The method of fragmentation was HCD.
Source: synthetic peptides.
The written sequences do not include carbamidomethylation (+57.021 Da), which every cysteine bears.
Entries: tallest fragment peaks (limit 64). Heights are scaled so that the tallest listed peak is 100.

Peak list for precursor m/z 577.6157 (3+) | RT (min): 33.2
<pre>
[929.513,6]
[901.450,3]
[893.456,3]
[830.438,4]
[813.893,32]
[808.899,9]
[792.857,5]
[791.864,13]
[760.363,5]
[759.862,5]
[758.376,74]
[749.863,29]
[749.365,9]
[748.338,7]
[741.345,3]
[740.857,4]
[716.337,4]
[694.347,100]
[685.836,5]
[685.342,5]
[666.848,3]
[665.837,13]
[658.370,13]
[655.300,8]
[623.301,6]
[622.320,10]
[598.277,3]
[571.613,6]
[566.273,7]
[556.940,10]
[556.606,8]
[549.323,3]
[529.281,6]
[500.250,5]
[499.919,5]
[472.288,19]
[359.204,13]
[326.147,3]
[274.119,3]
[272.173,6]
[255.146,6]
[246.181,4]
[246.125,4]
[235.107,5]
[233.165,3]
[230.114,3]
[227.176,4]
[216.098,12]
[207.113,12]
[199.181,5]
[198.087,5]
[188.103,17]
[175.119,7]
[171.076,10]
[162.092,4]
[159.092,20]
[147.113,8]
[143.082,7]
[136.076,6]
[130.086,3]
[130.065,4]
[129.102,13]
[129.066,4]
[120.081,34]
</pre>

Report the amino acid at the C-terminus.
Arginine, R.

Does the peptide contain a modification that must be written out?
The answer is no.

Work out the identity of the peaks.
159.092 imm W | 175.119 y(1)+ | 188.103 a(2)+ | 198.087 b(2)-H2O+ | 216.098 b(2)+ | 230.114 internal TQ | 246.125 internal SW-CO | 255.146 y(2)-NH3+ | 272.173 y(2)+ | 274.119 internal SW | 326.147 b(3)-H2O+ | 359.204 y(3)+ | 472.288 y(4)+ | 529.281 y(8)++ | 571.613 prec-H2O+++ | 622.320 y(9)++ | 658.370 y(5)+ | 665.837 y(10)++ | 685.342 y(11)-H2O++ | 685.836 y(11)-NH3++ | 694.347 y(11)++ | 749.365 y(12)-H2O++ | 749.863 y(12)-NH3++ | 758.376 y(12)++ | 808.899 y(13)++ | 901.450 y(7)+

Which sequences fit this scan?
NTQGSWRNEWLSPR
Probability correct: 0.99
Other contenders: none

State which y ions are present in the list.
y1, y2, y3, y4, y5, y7, y8, y9, y10, y11, y12 and y13.

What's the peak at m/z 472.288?
The ion observed at m/z 472.288 is y(4)+. It represents the last 4 residues (LSPR), charge 1+.

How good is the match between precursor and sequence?
The m/z calculates to 577.6168, so the error is -1.8 ppm.

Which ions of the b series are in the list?
b2.